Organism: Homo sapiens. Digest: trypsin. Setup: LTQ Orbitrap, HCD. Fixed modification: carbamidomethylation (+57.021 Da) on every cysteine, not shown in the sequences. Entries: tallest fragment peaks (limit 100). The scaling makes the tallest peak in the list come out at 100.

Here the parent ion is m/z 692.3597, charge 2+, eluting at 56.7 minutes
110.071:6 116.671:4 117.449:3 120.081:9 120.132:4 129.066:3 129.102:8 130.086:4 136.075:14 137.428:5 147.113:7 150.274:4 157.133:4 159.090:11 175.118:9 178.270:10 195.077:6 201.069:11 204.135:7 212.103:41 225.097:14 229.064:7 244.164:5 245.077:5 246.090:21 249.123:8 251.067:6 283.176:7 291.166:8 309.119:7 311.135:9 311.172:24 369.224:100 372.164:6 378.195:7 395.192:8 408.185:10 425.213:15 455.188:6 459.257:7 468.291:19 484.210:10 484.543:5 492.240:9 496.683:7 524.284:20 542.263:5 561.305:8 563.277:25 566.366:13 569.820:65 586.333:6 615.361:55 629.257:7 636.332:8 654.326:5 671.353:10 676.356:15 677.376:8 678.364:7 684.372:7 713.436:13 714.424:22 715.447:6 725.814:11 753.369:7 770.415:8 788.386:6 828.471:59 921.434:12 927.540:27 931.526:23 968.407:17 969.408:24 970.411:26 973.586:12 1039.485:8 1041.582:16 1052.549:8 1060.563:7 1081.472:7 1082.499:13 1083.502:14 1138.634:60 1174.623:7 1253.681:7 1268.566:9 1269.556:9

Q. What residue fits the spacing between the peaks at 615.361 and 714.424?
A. A gap of 99.063 fits valine (V), residue mass 99.068.

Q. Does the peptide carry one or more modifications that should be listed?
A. No modification to report.

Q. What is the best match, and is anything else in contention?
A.
1) MNPNVNVFVPPR (near certain)

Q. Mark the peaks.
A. y3 at 369.224; y10^2+ at 569.820; y10 at 1138.634; y7 at 828.471; y5 at 615.361; y8 at 927.540; int(PNV) at 311.172; y6 at 714.424; b2 at 246.090; int(PNVNV) at 524.284; y4 at 468.291; y9 at 1041.582; int(NPNV) at 425.213; int(PNVNVF) at 671.353; imm(F) at 120.081; y1 at 175.118; y10-17^2+ at 561.305; b2-17 at 229.064

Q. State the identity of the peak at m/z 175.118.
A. The signal at m/z 175.118 is annotated y1: the last residue (R), charge 1+.

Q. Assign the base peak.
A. The peak at m/z 369.224 is the ion y3, which here means the last 3 residues (PPR), charge 1+.

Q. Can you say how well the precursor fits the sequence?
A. The theoretical value, m/z 692.3637, yields a relative error of -5.8 ppm.

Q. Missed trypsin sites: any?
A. Zero.